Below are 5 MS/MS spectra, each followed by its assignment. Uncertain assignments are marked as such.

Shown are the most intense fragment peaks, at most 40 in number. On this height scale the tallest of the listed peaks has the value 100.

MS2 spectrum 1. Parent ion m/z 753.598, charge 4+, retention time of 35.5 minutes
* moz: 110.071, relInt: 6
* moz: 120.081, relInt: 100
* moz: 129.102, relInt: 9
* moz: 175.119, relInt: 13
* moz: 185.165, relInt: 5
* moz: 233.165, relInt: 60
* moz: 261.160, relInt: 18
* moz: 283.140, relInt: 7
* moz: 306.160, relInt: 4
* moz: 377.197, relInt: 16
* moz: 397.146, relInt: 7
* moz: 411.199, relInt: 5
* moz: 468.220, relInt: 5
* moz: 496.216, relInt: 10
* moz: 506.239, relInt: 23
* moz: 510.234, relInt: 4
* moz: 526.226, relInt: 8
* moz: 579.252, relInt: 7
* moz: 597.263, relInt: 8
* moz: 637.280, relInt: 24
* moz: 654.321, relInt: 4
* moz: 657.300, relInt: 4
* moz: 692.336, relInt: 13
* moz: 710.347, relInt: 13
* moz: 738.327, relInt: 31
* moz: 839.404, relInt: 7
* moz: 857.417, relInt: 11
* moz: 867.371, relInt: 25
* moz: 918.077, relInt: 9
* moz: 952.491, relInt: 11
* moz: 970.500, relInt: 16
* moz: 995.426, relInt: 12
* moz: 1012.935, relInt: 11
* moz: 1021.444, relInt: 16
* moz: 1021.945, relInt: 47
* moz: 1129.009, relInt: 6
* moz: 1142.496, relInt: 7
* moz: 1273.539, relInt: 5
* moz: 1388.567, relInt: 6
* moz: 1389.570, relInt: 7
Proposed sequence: FLSN[Deamidated]GHVTIPGQQDKDMFQETMEAMR
Reliability: 99%
Fragment ions:
* moz: 110.071, relInt: 6, label: immonium H
* moz: 120.081, relInt: 100, label: immonium F
* moz: 129.102, relInt: 9, label: n/a
* moz: 175.119, relInt: 13, label: y1+
* moz: 185.165, relInt: 5, label: n/a
* moz: 233.165, relInt: 60, label: a2+
* moz: 261.160, relInt: 18, label: b2+
* moz: 283.140, relInt: 7, label: int(PGQ)
* moz: 306.160, relInt: 4, label: y2+
* moz: 377.197, relInt: 16, label: y3+
* moz: 397.146, relInt: 7, label: int(SN[Deamidated]GH)
* moz: 411.199, relInt: 5, label: int(PGQQ)
* moz: 468.220, relInt: 5, label: n/a
* moz: 496.216, relInt: 10, label: n/a
* moz: 506.239, relInt: 23, label: y4+
* moz: 510.234, relInt: 4, label: n/a
* moz: 526.226, relInt: 8, label: int(PGQQD)
* moz: 579.252, relInt: 7, label: n/a
* moz: 597.263, relInt: 8, label: n/a
* moz: 637.280, relInt: 24, label: y5+
* moz: 654.321, relInt: 4, label: int(PGQQDK)
* moz: 657.300, relInt: 4, label: b6+
* moz: 692.336, relInt: 13, label: n/a
* moz: 710.347, relInt: 13, label: n/a
* moz: 738.327, relInt: 31, label: y6+
* moz: 839.404, relInt: 7, label: b8-H2O+
* moz: 857.417, relInt: 11, label: b8+
* moz: 867.371, relInt: 25, label: y7+
* moz: 918.077, relInt: 9, label: n/a
* moz: 952.491, relInt: 11, label: b9-H2O+
* moz: 970.500, relInt: 16, label: b9+
* moz: 995.426, relInt: 12, label: y8+
* moz: 1012.935, relInt: 11, label: y17-NH3++
* moz: 1021.444, relInt: 16, label: y17++
* moz: 1021.945, relInt: 47, label: n/a
* moz: 1129.009, relInt: 6, label: b20-NH3++
* moz: 1142.496, relInt: 7, label: y9+
* moz: 1273.539, relInt: 5, label: y10+
* moz: 1388.567, relInt: 6, label: y11+
* moz: 1389.570, relInt: 7, label: y11+ isotope

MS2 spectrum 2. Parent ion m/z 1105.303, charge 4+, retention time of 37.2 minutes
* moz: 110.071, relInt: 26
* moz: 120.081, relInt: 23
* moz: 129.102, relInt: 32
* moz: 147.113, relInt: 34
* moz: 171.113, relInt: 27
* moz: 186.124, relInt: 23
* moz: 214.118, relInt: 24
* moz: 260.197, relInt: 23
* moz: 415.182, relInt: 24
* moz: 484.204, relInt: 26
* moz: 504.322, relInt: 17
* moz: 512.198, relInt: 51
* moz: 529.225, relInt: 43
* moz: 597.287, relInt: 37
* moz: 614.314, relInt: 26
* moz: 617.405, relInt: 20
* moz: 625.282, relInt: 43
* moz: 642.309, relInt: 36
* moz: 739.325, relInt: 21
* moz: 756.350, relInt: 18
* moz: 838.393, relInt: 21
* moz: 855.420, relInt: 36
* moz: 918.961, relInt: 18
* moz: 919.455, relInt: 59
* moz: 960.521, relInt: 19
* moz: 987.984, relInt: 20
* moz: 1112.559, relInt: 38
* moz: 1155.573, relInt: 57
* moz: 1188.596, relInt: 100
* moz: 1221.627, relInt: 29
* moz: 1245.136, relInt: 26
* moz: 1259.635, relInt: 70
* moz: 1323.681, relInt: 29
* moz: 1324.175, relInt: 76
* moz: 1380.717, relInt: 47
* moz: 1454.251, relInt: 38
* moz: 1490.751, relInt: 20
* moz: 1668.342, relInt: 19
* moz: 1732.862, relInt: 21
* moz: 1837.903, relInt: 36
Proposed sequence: LGEDNINVVEGNEQFISASKSIVHPSYN[Deamidated]SNTLNNDIMLIK
Reliability: 50%
Alternative assignments: LGEDNINVVEGNEQFISASKSIVHPSYNSN[Deamidated]TLNNDIMLIK (confidence 40%)
Fragment ions (best match):
* moz: 110.071, relInt: 26, label: immonium H
* moz: 120.081, relInt: 23, label: immonium F
* moz: 129.102, relInt: 32, label: y1-H2O+
* moz: 147.113, relInt: 34, label: y1+
* moz: 171.113, relInt: 27, label: b2+
* moz: 186.124, relInt: 23, label: int(NV-CO)
* moz: 214.118, relInt: 24, label: int(NV)
* moz: 260.197, relInt: 23, label: y2+
* moz: 415.182, relInt: 24, label: b4+
* moz: 484.204, relInt: 26, label: n/a
* moz: 504.322, relInt: 17, label: y4+
* moz: 512.198, relInt: 51, label: b5-NH3+
* moz: 529.225, relInt: 43, label: b5+
* moz: 597.287, relInt: 37, label: n/a
* moz: 614.314, relInt: 26, label: a6+
* moz: 617.405, relInt: 20, label: y5+
* moz: 625.282, relInt: 43, label: b6-NH3+
* moz: 642.309, relInt: 36, label: b6+
* moz: 739.325, relInt: 21, label: b7-NH3+
* moz: 756.350, relInt: 18, label: b7+
* moz: 838.393, relInt: 21, label: b8-NH3+
* moz: 855.420, relInt: 36, label: b8+
* moz: 918.961, relInt: 18, label: n/a
* moz: 919.455, relInt: 59, label: y16++
* moz: 960.521, relInt: 19, label: y8+
* moz: 987.984, relInt: 20, label: y17++
* moz: 1112.559, relInt: 38, label: y30+++
* moz: 1155.573, relInt: 57, label: y31+++
* moz: 1188.596, relInt: 100, label: y32+++
* moz: 1221.627, relInt: 29, label: y33+++
* moz: 1245.136, relInt: 26, label: y22++
* moz: 1259.635, relInt: 70, label: y34+++
* moz: 1323.681, relInt: 29, label: n/a
* moz: 1324.175, relInt: 76, label: y24++
* moz: 1380.717, relInt: 47, label: y25++
* moz: 1454.251, relInt: 38, label: y26++
* moz: 1490.751, relInt: 20, label: y13+
* moz: 1668.342, relInt: 19, label: y30++
* moz: 1732.862, relInt: 21, label: y31++
* moz: 1837.903, relInt: 36, label: y16+

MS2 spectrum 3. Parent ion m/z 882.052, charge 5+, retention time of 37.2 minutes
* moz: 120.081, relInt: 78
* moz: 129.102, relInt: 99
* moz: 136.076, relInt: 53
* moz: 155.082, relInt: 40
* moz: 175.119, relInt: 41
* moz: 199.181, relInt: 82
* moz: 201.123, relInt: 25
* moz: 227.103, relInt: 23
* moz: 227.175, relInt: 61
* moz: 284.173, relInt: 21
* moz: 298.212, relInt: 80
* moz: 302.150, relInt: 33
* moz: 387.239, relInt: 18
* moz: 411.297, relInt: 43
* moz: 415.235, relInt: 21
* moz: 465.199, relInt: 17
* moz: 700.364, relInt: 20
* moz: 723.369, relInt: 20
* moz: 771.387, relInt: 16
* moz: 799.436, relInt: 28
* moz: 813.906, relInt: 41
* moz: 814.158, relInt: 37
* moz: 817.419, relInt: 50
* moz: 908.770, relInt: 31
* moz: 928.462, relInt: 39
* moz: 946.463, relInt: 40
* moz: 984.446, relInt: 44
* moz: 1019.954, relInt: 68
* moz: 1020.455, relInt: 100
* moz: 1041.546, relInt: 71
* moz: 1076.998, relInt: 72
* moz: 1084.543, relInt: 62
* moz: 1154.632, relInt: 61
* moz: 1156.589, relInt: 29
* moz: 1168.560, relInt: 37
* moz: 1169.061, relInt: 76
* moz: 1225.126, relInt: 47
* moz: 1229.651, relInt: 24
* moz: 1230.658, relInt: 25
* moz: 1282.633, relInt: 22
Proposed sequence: LKGIEEEEILPGFILC[Carbamidomethyl]DPNNLC[Carbamidomethyl]HSGRTFDAQIVIIEHK with an M+1 precursor
Reliability: 60%
Fragment ions:
* moz: 120.081, relInt: 78, label: immonium F
* moz: 129.102, relInt: 99, label: y1-H2O+
* moz: 136.076, relInt: 53, label: n/a
* moz: 155.082, relInt: 40, label: n/a
* moz: 175.119, relInt: 41, label: n/a
* moz: 199.181, relInt: 82, label: n/a
* moz: 201.123, relInt: 25, label: n/a
* moz: 227.103, relInt: 23, label: n/a
* moz: 227.175, relInt: 61, label: n/a
* moz: 284.173, relInt: 21, label: y2+
* moz: 298.212, relInt: 80, label: n/a
* moz: 302.150, relInt: 33, label: int(PGF)
* moz: 387.239, relInt: 18, label: n/a
* moz: 411.297, relInt: 43, label: n/a
* moz: 415.235, relInt: 21, label: int(LPGF)
* moz: 465.199, relInt: 17, label: n/a
* moz: 700.364, relInt: 20, label: n/a
* moz: 723.369, relInt: 20, label: n/a
* moz: 771.387, relInt: 16, label: n/a
* moz: 799.436, relInt: 28, label: n/a
* moz: 813.906, relInt: 41, label: n/a
* moz: 814.158, relInt: 37, label: n/a
* moz: 817.419, relInt: 50, label: n/a
* moz: 908.770, relInt: 31, label: y23+++
* moz: 928.462, relInt: 39, label: b8+
* moz: 946.463, relInt: 40, label: y24+++
* moz: 984.446, relInt: 44, label: n/a
* moz: 1019.954, relInt: 68, label: n/a
* moz: 1020.455, relInt: 100, label: n/a
* moz: 1041.546, relInt: 71, label: b9+
* moz: 1076.998, relInt: 72, label: n/a
* moz: 1084.543, relInt: 62, label: b19++
* moz: 1154.632, relInt: 61, label: b10+
* moz: 1156.589, relInt: 29, label: n/a
* moz: 1168.560, relInt: 37, label: n/a
* moz: 1169.061, relInt: 76, label: n/a
* moz: 1225.126, relInt: 47, label: y21++
* moz: 1229.651, relInt: 24, label: n/a
* moz: 1230.658, relInt: 25, label: n/a
* moz: 1282.633, relInt: 22, label: y22++

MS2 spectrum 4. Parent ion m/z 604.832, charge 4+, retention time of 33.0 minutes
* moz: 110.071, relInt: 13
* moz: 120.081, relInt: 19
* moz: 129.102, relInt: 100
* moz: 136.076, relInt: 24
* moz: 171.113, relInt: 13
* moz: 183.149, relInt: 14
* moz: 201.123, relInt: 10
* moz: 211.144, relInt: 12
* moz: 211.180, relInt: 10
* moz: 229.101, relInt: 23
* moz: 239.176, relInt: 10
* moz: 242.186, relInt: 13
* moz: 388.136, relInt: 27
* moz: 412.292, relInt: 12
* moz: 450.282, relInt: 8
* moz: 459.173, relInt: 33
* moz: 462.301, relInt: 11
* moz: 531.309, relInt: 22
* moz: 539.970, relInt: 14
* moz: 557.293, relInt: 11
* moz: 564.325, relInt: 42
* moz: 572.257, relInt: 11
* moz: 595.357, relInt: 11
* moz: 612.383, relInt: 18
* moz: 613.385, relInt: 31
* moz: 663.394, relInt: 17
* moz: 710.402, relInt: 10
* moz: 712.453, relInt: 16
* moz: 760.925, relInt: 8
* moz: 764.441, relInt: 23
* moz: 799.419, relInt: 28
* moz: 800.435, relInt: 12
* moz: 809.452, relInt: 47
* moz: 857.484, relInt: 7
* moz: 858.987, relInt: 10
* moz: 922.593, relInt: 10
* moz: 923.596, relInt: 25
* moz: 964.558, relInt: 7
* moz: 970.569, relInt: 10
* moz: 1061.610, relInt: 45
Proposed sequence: C[Pyro-carbamidomethyl]LMALKVPTTEKPTVTVNFRK
Reliability: 70%
Fragment ions:
* moz: 110.071, relInt: 13, label: n/a
* moz: 120.081, relInt: 19, label: immonium F
* moz: 129.102, relInt: 100, label: y1-H2O+
* moz: 136.076, relInt: 24, label: n/a
* moz: 171.113, relInt: 13, label: n/a
* moz: 183.149, relInt: 14, label: n/a
* moz: 201.123, relInt: 10, label: int(TV)
* moz: 211.144, relInt: 12, label: n/a
* moz: 211.180, relInt: 10, label: n/a
* moz: 229.101, relInt: 23, label: a2+
* moz: 239.176, relInt: 10, label: n/a
* moz: 242.186, relInt: 13, label: int(LK)
* moz: 388.136, relInt: 27, label: b3+
* moz: 412.292, relInt: 12, label: int(ALKV)
* moz: 450.282, relInt: 8, label: y3+
* moz: 459.173, relInt: 33, label: b4+
* moz: 462.301, relInt: 11, label: n/a
* moz: 531.309, relInt: 22, label: y9++
* moz: 539.970, relInt: 14, label: y14+++
* moz: 557.293, relInt: 11, label: int(PTTEK)
* moz: 564.325, relInt: 42, label: y4+
* moz: 572.257, relInt: 11, label: b5+
* moz: 595.357, relInt: 11, label: y10++
* moz: 612.383, relInt: 18, label: n/a
* moz: 613.385, relInt: 31, label: n/a
* moz: 663.394, relInt: 17, label: y5+
* moz: 710.402, relInt: 10, label: y12++
* moz: 712.453, relInt: 16, label: n/a
* moz: 760.925, relInt: 8, label: y13++
* moz: 764.441, relInt: 23, label: y6+
* moz: 799.419, relInt: 28, label: b7+
* moz: 800.435, relInt: 12, label: n/a
* moz: 809.452, relInt: 47, label: y14++
* moz: 857.484, relInt: 7, label: n/a
* moz: 858.987, relInt: 10, label: y15++
* moz: 922.593, relInt: 10, label: n/a
* moz: 923.596, relInt: 25, label: n/a
* moz: 964.558, relInt: 7, label: y8+
* moz: 970.569, relInt: 10, label: y17-H2O++
* moz: 1061.610, relInt: 45, label: y9+

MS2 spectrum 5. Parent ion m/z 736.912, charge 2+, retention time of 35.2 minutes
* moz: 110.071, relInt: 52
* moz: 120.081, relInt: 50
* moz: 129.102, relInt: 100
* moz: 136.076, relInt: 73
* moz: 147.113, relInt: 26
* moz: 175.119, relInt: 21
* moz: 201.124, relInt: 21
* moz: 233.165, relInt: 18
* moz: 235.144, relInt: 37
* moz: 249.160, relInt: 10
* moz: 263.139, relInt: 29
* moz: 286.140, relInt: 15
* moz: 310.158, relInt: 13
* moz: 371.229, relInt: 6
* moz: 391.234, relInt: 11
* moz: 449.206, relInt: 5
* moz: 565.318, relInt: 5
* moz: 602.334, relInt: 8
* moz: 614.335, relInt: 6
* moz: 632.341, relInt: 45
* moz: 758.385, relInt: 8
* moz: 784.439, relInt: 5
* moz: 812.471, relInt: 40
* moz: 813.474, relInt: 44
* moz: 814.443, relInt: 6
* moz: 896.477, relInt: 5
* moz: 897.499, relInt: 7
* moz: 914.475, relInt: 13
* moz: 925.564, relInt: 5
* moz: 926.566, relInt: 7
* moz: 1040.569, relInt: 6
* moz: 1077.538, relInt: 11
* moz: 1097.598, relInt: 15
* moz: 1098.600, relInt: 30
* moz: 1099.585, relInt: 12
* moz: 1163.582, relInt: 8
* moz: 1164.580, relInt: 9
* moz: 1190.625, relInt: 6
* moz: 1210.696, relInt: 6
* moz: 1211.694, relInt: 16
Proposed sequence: VYLGDIPLK[Biotin]TK
Reliability: 90%
Fragment ions:
* moz: 110.071, relInt: 52, label: n/a
* moz: 120.081, relInt: 50, label: n/a
* moz: 129.102, relInt: 100, label: y1-H2O+
* moz: 136.076, relInt: 73, label: immonium Y
* moz: 147.113, relInt: 26, label: y1+
* moz: 175.119, relInt: 21, label: n/a
* moz: 201.124, relInt: 21, label: n/a
* moz: 233.165, relInt: 18, label: n/a
* moz: 235.144, relInt: 37, label: a2+
* moz: 249.160, relInt: 10, label: n/a
* moz: 263.139, relInt: 29, label: b2+
* moz: 286.140, relInt: 15, label: int(LGD)
* moz: 310.158, relInt: 13, label: n/a
* moz: 371.229, relInt: 6, label: n/a
* moz: 391.234, relInt: 11, label: n/a
* moz: 449.206, relInt: 5, label: int(YLGD)
* moz: 565.318, relInt: 5, label: int(PLK[Biotin])
* moz: 602.334, relInt: 8, label: y3+
* moz: 614.335, relInt: 6, label: n/a
* moz: 632.341, relInt: 45, label: n/a
* moz: 758.385, relInt: 8, label: n/a
* moz: 784.439, relInt: 5, label: n/a
* moz: 812.471, relInt: 40, label: y5+
* moz: 813.474, relInt: 44, label: n/a
* moz: 814.443, relInt: 6, label: n/a
* moz: 896.477, relInt: 5, label: n/a
* moz: 897.499, relInt: 7, label: n/a
* moz: 914.475, relInt: 13, label: n/a
* moz: 925.564, relInt: 5, label: y6+
* moz: 926.566, relInt: 7, label: n/a
* moz: 1040.569, relInt: 6, label: y7+
* moz: 1077.538, relInt: 11, label: n/a
* moz: 1097.598, relInt: 15, label: y8+
* moz: 1098.600, relInt: 30, label: n/a
* moz: 1099.585, relInt: 12, label: n/a
* moz: 1163.582, relInt: 8, label: n/a
* moz: 1164.580, relInt: 9, label: n/a
* moz: 1190.625, relInt: 6, label: n/a
* moz: 1210.696, relInt: 6, label: y9+
* moz: 1211.694, relInt: 16, label: n/a

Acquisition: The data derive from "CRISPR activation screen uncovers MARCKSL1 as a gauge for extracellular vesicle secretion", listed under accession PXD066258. The biological source of the sample is Homo sapiens. The study asks how cells balance plasma membrane budding and late endosome fusion in extracellular vesicle release, following up a CRISPRa screen that identified MARCKSL1 as a regulator of CD63 surface display. These runs are gel bands from TurboID proximity biotinylation pull-downs used to find MARCKSL1 interaction partners in human cells. Enzymatic digestion was performed using trypsin. Fragmentation was carried out by HCD.